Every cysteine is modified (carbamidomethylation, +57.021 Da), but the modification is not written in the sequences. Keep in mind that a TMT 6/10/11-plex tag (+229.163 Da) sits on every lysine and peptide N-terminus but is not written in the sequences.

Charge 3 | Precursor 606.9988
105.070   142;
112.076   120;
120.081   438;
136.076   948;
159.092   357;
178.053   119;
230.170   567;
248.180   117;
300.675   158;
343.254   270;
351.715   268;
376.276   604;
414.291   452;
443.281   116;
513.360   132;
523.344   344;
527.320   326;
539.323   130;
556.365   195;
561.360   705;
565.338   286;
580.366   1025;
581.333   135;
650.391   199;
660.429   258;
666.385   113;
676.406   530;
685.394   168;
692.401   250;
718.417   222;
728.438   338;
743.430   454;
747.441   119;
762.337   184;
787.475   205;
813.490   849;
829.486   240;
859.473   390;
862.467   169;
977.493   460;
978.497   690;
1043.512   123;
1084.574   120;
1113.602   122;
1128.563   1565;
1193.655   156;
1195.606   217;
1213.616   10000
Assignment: IAFWDDVYGFK, firm, 99%
Modifications: only the fixed ones; Calculated monoisotopic mass: 1817.9758 Da; Matched intensity: 26%; Bonds covered: 10 of 10; Observed mass: 1817.975 Da; Stretches of unproven order: none
Matched peaks: y1 +K = 376.28, y2 +F = 523.34, y3 +G = 580.37, y4 +Y = 743.43, b1 +I = 343.25, b2 +A = 414.29, b3 +F = 561.36, b4 +W = 747.44, b5 +D = 862.47, b6 +D = 977.49, imm. F = 120.08, imm. Y = 136.08, imm. W = 159.09, tag ion = 230.17

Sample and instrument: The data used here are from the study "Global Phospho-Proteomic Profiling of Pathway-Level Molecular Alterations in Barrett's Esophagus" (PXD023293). Organism: Homo sapiens. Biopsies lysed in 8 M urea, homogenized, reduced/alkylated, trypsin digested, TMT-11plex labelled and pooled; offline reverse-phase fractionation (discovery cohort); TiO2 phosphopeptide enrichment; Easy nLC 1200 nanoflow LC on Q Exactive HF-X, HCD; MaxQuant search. Sample details: material: esophageal biopsy; multiplexed: Barrett's esophagus, paired adjacent normal and non-Barrett's control biopsies. Digestion protease: trypsin. The spectra were recorded on Q Exactive HF-X. The software merged each recognised isotope cluster into one peak at charge 1.